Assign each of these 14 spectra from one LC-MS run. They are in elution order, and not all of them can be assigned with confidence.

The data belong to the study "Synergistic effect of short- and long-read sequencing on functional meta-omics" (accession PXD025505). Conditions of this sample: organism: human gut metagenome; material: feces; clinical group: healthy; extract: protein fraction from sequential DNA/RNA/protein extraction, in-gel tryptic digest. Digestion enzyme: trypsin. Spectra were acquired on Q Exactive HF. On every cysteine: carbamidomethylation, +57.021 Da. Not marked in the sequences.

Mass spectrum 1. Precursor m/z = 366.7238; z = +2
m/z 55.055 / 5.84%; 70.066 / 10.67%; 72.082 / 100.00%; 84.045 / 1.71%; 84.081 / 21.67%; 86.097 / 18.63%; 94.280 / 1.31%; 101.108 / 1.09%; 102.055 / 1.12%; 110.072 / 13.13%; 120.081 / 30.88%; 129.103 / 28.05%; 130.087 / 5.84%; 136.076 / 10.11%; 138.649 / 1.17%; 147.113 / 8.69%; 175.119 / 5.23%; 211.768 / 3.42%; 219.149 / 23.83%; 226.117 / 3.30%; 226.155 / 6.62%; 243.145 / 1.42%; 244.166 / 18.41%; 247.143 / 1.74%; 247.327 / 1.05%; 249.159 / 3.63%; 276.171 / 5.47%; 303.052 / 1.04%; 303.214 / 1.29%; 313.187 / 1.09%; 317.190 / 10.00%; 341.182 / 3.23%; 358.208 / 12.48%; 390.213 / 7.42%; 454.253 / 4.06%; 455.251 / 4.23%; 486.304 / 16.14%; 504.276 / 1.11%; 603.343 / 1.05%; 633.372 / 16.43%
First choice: KGGFVPK
ID confidence: tentative
Observed mass: 731.433 Da
Annotation: 70.07 = imm(P); 72.08 = imm(V); 84.08 = imm(K-NH3); 101.11 = a(1); 120.08 = imm(F); 129.10 = y(1)-H2O; 130.09 = y(1)-NH3; 147.11 = y(1); 219.15 = internal FV-CO; 226.12 = b(3)-NH3; 226.16 = y(2)-H2O; 243.15 = b(3); 244.17 = y(2); 247.14 = internal FV; 358.21 = p-NH3 2+; 390.21 = b(4)

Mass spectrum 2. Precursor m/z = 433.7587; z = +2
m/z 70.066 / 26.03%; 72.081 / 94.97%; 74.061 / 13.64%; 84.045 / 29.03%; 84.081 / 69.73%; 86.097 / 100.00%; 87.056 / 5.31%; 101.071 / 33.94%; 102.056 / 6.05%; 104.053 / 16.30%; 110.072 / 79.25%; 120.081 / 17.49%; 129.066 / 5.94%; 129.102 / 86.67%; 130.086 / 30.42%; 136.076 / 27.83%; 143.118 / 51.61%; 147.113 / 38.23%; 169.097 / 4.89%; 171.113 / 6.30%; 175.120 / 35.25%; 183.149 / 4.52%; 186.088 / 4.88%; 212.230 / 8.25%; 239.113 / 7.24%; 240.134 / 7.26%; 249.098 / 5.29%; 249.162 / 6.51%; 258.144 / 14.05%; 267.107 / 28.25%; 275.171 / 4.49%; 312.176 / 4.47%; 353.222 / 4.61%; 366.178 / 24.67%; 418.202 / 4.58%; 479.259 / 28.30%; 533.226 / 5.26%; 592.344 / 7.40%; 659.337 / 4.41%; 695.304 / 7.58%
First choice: HEVILQK
ID confidence: leaning
Observed mass: 865.503 Da
Annotation: 72.08 = imm(V); 84.05 = imm(E-H2O); 84.08 = imm(K-NH3); 86.10 = imm(L/I); 101.07 = imm(Q); 102.06 = imm(E); 110.07 = imm(H); 129.10 = y(1)-H2O; 130.09 = y(1)-NH3; 147.11 = y(1); 239.11 = a(2); 240.13 = b(4) 2+; 249.10 = b(2)-H2O; 258.14 = y(2)-NH3; 267.11 = b(2); 275.17 = y(2); 366.18 = b(3); 479.26 = b(4); 592.34 = b(5)

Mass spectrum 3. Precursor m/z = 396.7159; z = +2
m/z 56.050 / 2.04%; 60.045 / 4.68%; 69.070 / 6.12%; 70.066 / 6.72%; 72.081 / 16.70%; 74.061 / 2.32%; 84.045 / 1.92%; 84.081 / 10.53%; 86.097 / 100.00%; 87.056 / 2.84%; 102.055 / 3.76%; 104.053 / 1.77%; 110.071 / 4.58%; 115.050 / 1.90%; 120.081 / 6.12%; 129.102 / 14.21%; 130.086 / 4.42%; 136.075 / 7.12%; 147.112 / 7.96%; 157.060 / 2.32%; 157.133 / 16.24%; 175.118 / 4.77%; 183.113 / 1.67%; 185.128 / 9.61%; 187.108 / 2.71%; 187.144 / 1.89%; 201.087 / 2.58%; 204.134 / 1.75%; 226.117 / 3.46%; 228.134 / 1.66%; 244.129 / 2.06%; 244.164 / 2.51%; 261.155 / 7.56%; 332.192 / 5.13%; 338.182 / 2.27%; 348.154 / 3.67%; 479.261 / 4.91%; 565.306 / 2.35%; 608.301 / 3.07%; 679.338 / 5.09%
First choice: IAEFANK
ID confidence: fairly confident
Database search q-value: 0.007 | Observed mass: 791.417 Da | Order not fixed by the main ion series: none
Annotation: 84.05 = imm(E-H2O); 84.08 = imm(K-NH3); 86.10 = imm(L/I); 87.06 = imm(N); 102.06 = imm(E); 120.08 = imm(F); 129.10 = y(1)-H2O; 130.09 = y(1)-NH3; 147.11 = y(1); 157.13 = a(2); 185.13 = b(2); 201.09 = internal AE; 244.13 = y(2)-NH3; 261.16 = y(2); 332.19 = y(3); 348.15 = internal AEF; 479.26 = y(4); 608.30 = y(5); 679.34 = y(6)

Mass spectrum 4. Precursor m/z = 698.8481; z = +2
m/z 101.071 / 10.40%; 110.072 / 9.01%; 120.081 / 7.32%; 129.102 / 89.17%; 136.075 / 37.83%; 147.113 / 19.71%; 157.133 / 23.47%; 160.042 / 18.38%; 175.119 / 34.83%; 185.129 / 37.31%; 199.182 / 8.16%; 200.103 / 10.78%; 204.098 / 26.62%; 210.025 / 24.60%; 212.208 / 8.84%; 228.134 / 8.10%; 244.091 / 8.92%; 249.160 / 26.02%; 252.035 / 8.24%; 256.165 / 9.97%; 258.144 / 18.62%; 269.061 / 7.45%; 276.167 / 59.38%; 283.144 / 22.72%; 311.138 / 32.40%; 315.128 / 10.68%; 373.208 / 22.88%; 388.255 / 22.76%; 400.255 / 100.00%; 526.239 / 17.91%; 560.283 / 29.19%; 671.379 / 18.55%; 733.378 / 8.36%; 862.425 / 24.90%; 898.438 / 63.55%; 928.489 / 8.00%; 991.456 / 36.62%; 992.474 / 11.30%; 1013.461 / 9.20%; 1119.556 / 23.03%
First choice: IAAQDPSFGHPEK
ID confidence: fairly confident
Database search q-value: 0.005 | Observed mass: 1395.682 Da | Order not fixed by the main ion series: I1-A2, P6-H10, P11-E12
Annotation: 101.07 = imm(Q); 110.07 = imm(H); 120.08 = imm(F); 129.10 = y(1)-H2O; 147.11 = y(1); 157.13 = a(2); 185.13 = b(2); 256.17 = b(3); 258.14 = y(2)-H2O; 315.13 = internal AQD; 373.21 = y(3); 526.24 = internal PSFGH; 898.44 = y(8); 1013.46 = y(9)

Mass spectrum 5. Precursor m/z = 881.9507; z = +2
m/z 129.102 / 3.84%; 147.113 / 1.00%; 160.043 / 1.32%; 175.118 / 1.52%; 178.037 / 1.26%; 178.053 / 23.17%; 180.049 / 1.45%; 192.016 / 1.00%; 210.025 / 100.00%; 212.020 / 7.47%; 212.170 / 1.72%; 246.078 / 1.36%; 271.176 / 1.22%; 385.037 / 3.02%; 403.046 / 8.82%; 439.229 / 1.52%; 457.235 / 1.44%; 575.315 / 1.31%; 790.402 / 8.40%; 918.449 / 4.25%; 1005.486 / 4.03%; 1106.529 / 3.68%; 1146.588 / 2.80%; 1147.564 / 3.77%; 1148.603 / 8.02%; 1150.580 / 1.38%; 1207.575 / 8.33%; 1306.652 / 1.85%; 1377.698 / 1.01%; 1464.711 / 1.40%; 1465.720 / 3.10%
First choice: AAGVTAVSTSGAPGSSSSIR
ID confidence: fairly confident
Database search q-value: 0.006 | Observed mass: 1761.887 Da | Order not fixed by the main ion series: A1-V4, T5-S8, G11-A12, P13-I19
Annotation: 175.12 = y(1); 271.18 = y(2)-NH3; 790.40 = y(8); 918.45 = y(10); 1005.49 = y(11); 1106.53 = y(12); 1464.71 = y(16)

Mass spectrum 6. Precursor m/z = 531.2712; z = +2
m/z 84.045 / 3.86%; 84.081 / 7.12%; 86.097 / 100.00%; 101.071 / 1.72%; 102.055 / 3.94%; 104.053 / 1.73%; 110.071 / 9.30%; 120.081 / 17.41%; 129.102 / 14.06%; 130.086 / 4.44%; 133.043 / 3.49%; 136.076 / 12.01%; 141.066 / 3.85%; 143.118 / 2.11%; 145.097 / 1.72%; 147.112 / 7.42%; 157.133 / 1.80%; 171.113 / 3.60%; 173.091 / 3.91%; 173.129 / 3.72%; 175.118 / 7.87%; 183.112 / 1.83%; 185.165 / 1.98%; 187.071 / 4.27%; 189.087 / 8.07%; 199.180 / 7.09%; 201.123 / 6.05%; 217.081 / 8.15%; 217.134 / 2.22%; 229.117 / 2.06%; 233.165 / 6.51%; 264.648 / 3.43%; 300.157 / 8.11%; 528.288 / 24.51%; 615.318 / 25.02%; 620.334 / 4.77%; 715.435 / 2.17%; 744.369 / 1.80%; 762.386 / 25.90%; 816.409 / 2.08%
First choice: GEIMALENGK
ID confidence: doubtful
Observed mass: 1060.528 Da
Annotation: 84.05 = imm(E-H2O); 84.08 = imm(K-NH3); 86.10 = imm(L/I); 102.06 = imm(E); 104.05 = imm(M); 129.10 = y(1)-H2O; 130.09 = y(1)-NH3; 147.11 = y(1); 187.07 = b(2); 300.16 = b(3); 615.32 = b(6); 744.37 = b(7); 762.39 = y(7)

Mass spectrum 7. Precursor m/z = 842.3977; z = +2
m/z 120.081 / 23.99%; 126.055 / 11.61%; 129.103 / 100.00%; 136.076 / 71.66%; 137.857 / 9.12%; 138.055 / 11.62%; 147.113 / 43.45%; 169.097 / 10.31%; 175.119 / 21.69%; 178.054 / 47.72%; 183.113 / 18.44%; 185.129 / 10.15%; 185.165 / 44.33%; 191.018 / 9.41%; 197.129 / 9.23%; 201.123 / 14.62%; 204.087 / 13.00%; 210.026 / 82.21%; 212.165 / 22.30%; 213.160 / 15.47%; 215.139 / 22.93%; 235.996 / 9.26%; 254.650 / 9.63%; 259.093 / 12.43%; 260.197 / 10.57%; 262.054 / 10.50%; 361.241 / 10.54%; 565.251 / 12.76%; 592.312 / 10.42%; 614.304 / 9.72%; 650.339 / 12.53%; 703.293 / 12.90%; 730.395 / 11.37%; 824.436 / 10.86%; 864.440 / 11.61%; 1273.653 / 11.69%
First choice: no peptide assigned
Observed mass: 1682.781 Da

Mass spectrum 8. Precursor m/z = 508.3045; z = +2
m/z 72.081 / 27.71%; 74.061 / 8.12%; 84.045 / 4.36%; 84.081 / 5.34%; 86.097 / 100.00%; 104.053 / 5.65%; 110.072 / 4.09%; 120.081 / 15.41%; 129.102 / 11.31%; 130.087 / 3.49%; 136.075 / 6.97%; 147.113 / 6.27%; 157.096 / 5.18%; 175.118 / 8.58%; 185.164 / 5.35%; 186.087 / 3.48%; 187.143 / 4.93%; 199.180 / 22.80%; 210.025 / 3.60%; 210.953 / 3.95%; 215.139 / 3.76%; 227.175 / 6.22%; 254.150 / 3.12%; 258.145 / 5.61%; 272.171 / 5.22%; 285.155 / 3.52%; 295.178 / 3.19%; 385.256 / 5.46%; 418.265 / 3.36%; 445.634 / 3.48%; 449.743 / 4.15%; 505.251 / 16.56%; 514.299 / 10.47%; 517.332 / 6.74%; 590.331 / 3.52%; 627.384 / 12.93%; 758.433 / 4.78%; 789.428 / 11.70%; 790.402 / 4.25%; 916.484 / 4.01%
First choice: none found
Observed mass: 1014.594 Da

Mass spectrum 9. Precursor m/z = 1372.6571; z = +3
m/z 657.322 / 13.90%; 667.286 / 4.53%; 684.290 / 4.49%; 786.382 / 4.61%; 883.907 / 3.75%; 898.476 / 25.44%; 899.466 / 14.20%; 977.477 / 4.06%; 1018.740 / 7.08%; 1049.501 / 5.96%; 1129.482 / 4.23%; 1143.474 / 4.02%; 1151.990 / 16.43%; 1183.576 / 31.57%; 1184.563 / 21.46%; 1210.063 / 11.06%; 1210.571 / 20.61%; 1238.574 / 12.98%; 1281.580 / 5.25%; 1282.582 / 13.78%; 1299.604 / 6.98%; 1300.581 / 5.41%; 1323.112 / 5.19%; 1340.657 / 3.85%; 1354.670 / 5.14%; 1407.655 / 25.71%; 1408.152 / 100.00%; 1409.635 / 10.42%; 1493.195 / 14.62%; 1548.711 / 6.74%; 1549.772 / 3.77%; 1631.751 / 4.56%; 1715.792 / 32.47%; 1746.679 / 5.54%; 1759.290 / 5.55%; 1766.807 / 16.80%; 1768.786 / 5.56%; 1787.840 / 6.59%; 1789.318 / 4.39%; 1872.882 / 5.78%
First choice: unidentified
Observed mass: 4114.949 Da

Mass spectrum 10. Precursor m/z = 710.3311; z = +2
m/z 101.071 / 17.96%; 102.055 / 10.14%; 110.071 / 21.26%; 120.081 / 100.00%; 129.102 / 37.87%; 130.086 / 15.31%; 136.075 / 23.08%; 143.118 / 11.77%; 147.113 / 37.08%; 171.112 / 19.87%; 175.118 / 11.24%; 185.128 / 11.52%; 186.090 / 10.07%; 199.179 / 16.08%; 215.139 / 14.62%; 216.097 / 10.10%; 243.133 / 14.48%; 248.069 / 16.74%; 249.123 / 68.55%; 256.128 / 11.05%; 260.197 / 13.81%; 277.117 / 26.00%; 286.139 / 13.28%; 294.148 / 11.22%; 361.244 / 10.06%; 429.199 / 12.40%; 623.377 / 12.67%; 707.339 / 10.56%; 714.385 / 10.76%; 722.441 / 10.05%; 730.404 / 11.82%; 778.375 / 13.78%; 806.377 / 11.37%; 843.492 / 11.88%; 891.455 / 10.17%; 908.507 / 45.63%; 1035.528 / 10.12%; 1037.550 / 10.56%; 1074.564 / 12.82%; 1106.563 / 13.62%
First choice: no confident match
Observed mass: 1418.648 Da

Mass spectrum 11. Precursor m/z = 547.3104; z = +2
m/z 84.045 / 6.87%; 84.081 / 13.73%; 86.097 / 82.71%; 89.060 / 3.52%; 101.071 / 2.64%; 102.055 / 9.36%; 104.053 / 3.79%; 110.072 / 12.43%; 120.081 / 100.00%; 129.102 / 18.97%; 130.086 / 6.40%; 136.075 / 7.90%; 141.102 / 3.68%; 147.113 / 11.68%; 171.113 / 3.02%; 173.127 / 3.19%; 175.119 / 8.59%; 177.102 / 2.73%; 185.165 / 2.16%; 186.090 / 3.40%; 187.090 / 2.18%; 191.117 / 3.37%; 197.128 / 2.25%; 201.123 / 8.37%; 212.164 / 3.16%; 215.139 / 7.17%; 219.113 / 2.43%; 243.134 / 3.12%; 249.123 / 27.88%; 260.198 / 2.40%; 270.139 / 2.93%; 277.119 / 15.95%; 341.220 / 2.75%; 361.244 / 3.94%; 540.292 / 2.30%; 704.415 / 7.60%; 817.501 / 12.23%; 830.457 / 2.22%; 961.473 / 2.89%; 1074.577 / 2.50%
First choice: unidentified
Observed mass: 1092.606 Da

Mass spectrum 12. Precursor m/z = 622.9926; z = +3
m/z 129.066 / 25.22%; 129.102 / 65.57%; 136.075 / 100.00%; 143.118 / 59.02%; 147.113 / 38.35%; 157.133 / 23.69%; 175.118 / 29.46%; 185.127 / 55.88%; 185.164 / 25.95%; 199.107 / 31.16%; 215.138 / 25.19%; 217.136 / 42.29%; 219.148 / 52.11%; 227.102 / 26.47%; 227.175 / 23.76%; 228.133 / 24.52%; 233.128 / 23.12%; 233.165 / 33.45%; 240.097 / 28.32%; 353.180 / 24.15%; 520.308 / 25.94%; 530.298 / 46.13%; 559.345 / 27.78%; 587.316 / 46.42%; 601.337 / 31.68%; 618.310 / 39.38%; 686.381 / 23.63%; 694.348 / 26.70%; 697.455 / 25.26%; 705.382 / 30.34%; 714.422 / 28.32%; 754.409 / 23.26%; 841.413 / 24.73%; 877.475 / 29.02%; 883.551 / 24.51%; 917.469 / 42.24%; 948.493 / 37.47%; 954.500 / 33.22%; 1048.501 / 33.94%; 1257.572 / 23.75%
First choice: no confident match
Observed mass: 1865.956 Da

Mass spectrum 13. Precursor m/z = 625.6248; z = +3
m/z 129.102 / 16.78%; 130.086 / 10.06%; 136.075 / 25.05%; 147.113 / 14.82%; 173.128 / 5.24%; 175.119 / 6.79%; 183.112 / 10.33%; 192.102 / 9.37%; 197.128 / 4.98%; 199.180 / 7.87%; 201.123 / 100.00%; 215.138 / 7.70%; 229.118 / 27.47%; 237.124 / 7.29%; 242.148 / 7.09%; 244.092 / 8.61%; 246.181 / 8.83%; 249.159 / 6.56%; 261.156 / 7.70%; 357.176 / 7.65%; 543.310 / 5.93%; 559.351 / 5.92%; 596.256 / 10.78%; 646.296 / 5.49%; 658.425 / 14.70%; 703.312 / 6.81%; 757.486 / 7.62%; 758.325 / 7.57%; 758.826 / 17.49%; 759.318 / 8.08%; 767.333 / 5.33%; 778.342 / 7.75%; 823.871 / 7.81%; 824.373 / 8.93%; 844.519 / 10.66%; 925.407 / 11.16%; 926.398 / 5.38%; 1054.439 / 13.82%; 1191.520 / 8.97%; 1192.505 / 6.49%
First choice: no peptide assigned
Observed mass: 1873.853 Da

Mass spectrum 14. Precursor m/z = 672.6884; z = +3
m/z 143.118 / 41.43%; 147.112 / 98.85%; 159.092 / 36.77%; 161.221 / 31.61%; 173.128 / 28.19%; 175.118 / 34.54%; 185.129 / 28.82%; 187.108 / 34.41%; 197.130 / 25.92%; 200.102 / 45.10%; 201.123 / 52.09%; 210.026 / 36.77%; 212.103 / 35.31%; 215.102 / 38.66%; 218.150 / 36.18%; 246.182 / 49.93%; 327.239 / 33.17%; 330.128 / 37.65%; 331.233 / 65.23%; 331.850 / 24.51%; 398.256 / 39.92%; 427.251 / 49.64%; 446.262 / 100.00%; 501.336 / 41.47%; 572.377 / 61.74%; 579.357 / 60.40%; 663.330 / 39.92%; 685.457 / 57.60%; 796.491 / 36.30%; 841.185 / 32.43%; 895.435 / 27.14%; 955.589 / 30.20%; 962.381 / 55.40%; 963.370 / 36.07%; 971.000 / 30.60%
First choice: GAGTM(ox)LQGDDVAAQLAGILAK
ID confidence: fairly confident
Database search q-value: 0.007 | Observed mass: 2015.043 Da | Order not fixed by the main ion series: G1-D10, A12-Q14, G17-I18
Annotation: 147.11 = y(1); 201.12 = y(2)-NH3; 218.15 = y(2); 330.13 = internal DDV; 331.23 = y(3); 501.34 = y(5); 572.38 = y(6); 685.46 = y(7); 796.49 = y(8)-NH3; 955.59 = y(10); 962.38 = b(10); 971.00 = y(20)-H2O 2+